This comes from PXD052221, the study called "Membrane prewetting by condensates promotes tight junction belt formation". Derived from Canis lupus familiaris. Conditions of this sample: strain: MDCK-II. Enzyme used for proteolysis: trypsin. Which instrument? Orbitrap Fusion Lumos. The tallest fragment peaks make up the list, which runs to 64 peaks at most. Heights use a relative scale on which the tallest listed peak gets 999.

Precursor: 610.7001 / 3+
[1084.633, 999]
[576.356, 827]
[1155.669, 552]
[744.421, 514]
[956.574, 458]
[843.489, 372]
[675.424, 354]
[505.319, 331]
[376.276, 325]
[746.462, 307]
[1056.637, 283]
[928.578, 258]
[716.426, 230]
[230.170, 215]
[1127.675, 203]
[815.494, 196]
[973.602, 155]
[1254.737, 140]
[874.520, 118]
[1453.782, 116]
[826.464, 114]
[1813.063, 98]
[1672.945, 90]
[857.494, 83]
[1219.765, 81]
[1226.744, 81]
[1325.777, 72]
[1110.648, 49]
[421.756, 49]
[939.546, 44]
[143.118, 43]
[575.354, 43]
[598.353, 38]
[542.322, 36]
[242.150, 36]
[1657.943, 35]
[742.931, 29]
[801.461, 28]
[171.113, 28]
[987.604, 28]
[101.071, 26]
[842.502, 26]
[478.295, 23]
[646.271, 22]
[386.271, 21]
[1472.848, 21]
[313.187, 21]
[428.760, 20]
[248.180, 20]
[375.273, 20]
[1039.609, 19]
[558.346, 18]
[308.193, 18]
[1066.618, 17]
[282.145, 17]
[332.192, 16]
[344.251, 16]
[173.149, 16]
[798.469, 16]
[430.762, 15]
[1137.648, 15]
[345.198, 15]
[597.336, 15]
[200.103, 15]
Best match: [TMT6plex]-RTQEVLQAVAEK[TMT6plex]
Probability correct: 0.99
Close rivals: none close
Precursor error: +0.5 ppm
Labelled peaks: 376.28: y1 | 505.32: y2 | 576.36: y3 | 675.42: y4 | 746.46: y5 | 874.52: y6 | 987.60: y7 | 386.27: b1 | 308.19: b3++ | 744.42: b4 | 843.49: b5 | 956.57: b6 | 1084.63: b7 | 1155.67: b8 | 1254.74: b9 | 1325.78: b10 | 558.35: y3-H2O | 857.49: y6-NH3 | 428.76: y6-H2O++ | 598.35: b3-NH3 | 826.46: b5-NH3 | 939.55: b6-NH3 | 1066.62: b7-H2O | 716.43: a4 | 815.49: a5 | 928.58: a6 | 1056.64: a7 | 1127.68: a8 | 1226.74: a9 | 143.12: int(AV-CO) | 171.11: int(AV) | 200.10: int(QA) | 242.15: int(LQ) | 313.19: int(LQA) | 101.07: imm. Q | 230.17: tag ion